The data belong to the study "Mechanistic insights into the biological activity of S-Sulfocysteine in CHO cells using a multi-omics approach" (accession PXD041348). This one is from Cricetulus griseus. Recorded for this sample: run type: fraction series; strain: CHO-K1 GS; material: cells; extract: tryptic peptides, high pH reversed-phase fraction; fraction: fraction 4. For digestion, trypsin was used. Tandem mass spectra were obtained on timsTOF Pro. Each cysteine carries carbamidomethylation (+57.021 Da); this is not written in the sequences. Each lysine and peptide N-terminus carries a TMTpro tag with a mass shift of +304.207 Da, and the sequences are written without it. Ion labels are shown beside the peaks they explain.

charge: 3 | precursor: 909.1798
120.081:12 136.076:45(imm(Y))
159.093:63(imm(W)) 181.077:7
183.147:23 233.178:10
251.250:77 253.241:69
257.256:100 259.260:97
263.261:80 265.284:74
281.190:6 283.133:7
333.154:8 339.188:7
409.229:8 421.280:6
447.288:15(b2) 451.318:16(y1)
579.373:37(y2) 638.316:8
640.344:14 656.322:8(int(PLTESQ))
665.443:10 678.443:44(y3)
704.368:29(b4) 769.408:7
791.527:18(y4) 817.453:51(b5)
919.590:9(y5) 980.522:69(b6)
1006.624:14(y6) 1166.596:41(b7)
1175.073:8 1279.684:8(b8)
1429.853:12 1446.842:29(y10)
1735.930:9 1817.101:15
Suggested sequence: AAPCIYWLPLTESQIVQK, probability 0.99
Mods: only the fixed ones | Chemical formula: C114[13C]14H203N25[15N]4O33S | Calculated mass: 2724.5170 Da | Precursor mass error: +0.2 ppm | Share of listed intensity explained: 42% | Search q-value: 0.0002 | Observed mass: 2724.518 Da | Residues whose order the peaks leave open: A1-A2, P3-C4, P9-E12